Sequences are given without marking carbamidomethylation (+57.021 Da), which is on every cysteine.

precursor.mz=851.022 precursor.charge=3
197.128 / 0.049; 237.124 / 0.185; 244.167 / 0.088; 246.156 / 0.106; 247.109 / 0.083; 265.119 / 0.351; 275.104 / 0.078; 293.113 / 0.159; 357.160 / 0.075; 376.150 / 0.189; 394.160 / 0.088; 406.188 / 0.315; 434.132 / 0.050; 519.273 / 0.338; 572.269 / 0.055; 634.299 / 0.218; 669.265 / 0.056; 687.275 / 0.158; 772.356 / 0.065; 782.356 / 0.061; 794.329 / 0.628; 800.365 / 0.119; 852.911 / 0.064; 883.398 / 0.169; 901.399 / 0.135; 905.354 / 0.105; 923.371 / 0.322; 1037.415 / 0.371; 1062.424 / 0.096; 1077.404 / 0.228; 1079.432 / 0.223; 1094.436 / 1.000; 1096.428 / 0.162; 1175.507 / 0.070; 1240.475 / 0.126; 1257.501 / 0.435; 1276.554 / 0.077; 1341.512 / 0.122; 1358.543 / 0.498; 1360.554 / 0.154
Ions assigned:
m/z 246.156: y2
m/z 406.188: y3
m/z 519.273: y4
m/z 634.299: y5
m/z 794.329: y6
m/z 923.371: y7
m/z 1037.415: y8
m/z 1094.436: y9
m/z 1257.501: y10
m/z 1358.543: y11
m/z 293.113: b2
m/z 394.160: b3
m/z 905.354: y7-H2O
m/z 1077.404: y9-NH3
m/z 1240.475: y10-NH3
m/z 1341.512: y11-NH3
m/z 275.104: b2-H2O
m/z 376.150: b3-H2O
m/z 572.269: b5-H2O
m/z 1062.424: b10-H2O
m/z 1175.507: b11-H2O
m/z 1276.554: b12-H2O
m/z 265.119: a2
m/z 197.128: internal PV
m/z 357.160: internal PVC
m/z 434.132: internal CGTD
Best hit: EYTPVCGTDGITYGNECDLCAR - secure, 99%
Chemical formula: C104H159N29O40S3 | Monoisotopic mass: 2550.0461 Da | Share of listed intensity explained: 78% | Bond coverage: 12 of 21 | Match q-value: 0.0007 | Protein: Ovomucoid (spink2.4, A0A0R4IN12) | Location: 38-59 | Organism: Danio rerio | Measured neutral mass: 2550.044 Da | Order not shown by the fragments: E1-Y2, P4-I11, A21-R22

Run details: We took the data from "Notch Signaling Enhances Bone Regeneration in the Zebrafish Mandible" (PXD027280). Organism of origin: Danio rerio. Sample details: material: regenerating mandible tissue. The proteins underwent trypsin digestion. Tandem mass spectra were obtained on Q Exactive HF. Charge deconvolution was applied to those fragments whose charge was readable.